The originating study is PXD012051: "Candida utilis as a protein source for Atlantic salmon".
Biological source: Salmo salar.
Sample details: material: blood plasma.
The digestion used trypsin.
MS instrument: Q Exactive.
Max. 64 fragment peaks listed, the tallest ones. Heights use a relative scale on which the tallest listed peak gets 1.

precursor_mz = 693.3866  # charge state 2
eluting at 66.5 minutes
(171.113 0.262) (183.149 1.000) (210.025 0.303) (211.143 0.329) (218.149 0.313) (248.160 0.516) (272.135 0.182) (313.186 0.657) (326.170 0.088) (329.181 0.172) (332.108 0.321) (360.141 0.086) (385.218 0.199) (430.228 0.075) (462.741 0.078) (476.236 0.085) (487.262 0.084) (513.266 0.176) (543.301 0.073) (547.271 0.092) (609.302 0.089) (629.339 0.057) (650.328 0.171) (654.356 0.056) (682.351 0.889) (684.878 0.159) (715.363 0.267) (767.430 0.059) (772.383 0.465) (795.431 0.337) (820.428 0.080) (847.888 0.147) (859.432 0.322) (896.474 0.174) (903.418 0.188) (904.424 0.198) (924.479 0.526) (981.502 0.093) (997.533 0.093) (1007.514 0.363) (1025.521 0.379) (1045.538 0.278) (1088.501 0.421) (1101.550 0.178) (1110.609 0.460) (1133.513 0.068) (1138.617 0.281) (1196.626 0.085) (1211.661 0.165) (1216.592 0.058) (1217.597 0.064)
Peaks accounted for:
248.160 y2
272.135 b2
385.218 b3
682.351 b6
795.431 b7
924.479 b8
462.741 b8(2+)
1025.521 b9
513.266 b9(2+)
1138.617 b10
1211.661 y11-H2O
1007.514 b9-H2O
654.356 a6
997.533 a9
1110.609 a10
684.878 precursor-NH3(2+)
326.170 int DIP
Hits:
#1 RDIPAEIETLTK 99%
Chemical formula: C60H104N16O21
Intensity explained: 40%
Cleavages seen: 7 of 11
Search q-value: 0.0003
Protein match: Type-4 ice-structuring protein LS-12 (AFP4, B5XDA4)
Measured neutral mass: 1384.759 Da
Order not fixed by the main ion series: R1-D2, P4-E6, T11-K12